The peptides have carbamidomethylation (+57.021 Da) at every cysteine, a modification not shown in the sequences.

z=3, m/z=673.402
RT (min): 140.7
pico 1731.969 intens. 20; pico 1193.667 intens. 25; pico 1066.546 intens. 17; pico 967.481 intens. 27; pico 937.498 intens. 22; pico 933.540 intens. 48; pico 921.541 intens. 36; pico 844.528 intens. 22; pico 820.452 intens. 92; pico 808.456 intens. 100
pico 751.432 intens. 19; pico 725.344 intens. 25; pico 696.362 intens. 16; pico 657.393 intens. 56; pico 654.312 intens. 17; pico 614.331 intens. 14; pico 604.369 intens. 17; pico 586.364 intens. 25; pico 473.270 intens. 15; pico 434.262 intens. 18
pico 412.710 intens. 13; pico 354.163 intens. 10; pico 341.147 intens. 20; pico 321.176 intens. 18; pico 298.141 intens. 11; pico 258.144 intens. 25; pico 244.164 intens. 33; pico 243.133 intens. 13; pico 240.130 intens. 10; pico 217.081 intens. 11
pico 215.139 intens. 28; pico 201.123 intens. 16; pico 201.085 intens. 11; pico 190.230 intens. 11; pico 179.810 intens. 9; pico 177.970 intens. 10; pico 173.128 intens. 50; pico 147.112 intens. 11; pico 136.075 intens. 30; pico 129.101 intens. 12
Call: SIGVASVLVGTLIGFGLLSSK
Posterior probability: 0.90
Mods: none | Formula: C93H160N22O27 | Theoretical neutral mass: 2017.1823 Da | Share of listed intensity explained: 33% | Bond coverage: 9 of 20 | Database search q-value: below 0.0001 | From protein: Clumping factor A (clfA, Q932C5) | Taxon: Staphylococcus aureus | Measured neutral mass: 2017.184 Da | Order taken from the database: S1-I2, V4-L12, G16-L17
Peaks accounted for:
147.112  y1
321.176  y3
434.262  y4
604.369  y6
751.432  y7
808.456  y8
921.541  y9
201.123  b2
258.144  b3
129.101  y1-18
173.128  a2

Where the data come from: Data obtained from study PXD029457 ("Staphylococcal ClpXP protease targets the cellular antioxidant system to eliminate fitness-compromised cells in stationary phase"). Species sampled: Staphylococcus aureus. Cleavage enzyme: trypsin. The experiment used Orbitrap Fusion Lumos as its mass spectrometer.